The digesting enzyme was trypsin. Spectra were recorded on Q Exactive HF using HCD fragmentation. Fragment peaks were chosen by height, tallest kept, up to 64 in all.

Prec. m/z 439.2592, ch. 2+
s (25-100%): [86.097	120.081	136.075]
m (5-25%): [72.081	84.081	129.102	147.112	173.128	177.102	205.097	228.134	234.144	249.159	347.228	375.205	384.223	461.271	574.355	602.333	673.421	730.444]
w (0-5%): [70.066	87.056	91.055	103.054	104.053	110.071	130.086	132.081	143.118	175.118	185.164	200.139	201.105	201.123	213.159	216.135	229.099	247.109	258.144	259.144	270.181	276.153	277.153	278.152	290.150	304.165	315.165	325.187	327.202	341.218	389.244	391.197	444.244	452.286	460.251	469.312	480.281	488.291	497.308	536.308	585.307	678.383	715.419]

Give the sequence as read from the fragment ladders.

The precursor ion at m/z 439.2592 carries charge 2+, so its neutral mass is 876.504 Da.

Stepping through the y ions from the C-terminus, beginning from water plus a proton (19.018):
y1 147.112: +128.094 = K
y2 234.144: +87.032 = S
y3 347.228: +113.084 = L/I
y4 461.271: +114.043 = N
y5 574.355: +113.084 = L/I
y6 673.421: +99.066 = V
y7 730.444: +57.023 = G
Last y ion to MH+: 147.07 = F

From the N-terminus, the b series, with one proton (1.007) as its origin:
b2 205.097: +204.090 = a gap that fits F + G (order open)
b3 304.165: +99.068 = V

With a calculated mass of 876.507 Da, FGVINISK is the matched peptide. The steps do not tell L from I, so the letters chosen there are not shown by the ladders.

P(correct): 0.99
Identified fragments: 72.081: V immonium, 84.081: K-NH3 immonium, 86.097: L/I immonium, 87.056: N immonium, 120.081: F immonium, 129.102: y1-H2O, 130.086: y1-NH3, 147.112: y1, 173.128: int. IS-CO, 177.102: a2, 185.164: int. VI-CO, 200.139: int. IN-CO, 201.123: int. IS, 205.097: b2, 213.159: int. VI, 216.135: y2-H2O, 228.134: int. IN, 234.144: y2, 270.181: int. GVI, 304.165: b3, 315.165: int. NIS, 327.202: int. VIN, 341.218: int. INI, 347.228: y3, 384.223: int. GVIN, 444.244: y4-NH3, 461.271: y4, 574.355: y5, 673.421: y6, 730.444: y7
Looks chimeric with: YLNLPMK (2+), giving 277.153: b2, 278.152: y2, 375.205: y3, 391.197: b3, 488.291: y4, 602.333: y5, 715.419: y6